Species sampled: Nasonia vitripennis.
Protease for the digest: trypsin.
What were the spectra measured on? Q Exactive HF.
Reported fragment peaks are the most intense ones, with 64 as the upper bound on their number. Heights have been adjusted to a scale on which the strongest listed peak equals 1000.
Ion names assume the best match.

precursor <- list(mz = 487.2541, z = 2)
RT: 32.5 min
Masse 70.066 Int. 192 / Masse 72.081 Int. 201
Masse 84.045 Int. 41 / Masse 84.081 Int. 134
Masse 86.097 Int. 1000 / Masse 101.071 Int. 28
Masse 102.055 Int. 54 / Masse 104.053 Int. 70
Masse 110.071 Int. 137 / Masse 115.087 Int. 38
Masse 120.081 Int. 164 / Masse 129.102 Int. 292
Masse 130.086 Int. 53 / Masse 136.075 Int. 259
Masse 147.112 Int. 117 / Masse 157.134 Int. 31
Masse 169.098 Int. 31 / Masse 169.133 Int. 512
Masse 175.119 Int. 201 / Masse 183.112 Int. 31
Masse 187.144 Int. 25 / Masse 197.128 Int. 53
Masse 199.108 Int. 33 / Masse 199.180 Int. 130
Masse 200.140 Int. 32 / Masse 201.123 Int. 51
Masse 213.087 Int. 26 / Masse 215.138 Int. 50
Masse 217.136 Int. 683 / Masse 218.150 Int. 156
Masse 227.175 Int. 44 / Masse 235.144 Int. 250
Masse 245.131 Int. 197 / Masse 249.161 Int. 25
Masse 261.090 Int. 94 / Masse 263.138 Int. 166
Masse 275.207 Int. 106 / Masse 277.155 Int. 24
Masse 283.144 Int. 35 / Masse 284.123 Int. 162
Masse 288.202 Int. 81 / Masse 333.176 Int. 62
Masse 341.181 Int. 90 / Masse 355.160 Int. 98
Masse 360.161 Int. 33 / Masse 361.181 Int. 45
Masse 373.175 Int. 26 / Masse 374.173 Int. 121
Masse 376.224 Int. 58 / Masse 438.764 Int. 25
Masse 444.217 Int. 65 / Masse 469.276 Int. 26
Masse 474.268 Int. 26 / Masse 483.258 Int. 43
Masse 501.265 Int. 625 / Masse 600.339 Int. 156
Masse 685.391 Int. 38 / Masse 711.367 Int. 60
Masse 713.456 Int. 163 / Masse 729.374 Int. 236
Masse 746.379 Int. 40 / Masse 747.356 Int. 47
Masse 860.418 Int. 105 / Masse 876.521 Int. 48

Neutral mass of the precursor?
972.494 Da, from (m/z − 1.00728) × 2.

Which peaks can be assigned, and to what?
imm(P) (70.066); imm(V) (72.081); imm(E-H2O) (84.045); imm(K-NH3) (84.081); imm(L/I) (86.097); imm(E) (102.055); imm(M) (104.053); y1-H2O (129.102); y1-NH3 (130.086); y1 (147.112); int. PA (169.098); int. VP-CO (169.133); int. VP (197.128); y2-H2O (200.140); y2-NH3 (201.123); a2 (217.136); y2 (218.150); b2 (245.131); int. ME (261.090); int. PAD (284.123); y3 (333.176); int. PADA (355.160); int. MEV (360.161); b3 (374.173); y5-H2O (483.258); y5 (501.265); y6 (600.339); y7-H2O (711.367); y7 (729.374); y8 (860.418)

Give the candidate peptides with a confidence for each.
IMEVPADAK (confident)

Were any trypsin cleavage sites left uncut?
None were missed.

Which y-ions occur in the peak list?
y1, y2, y3, y5, y6, y7 and y8.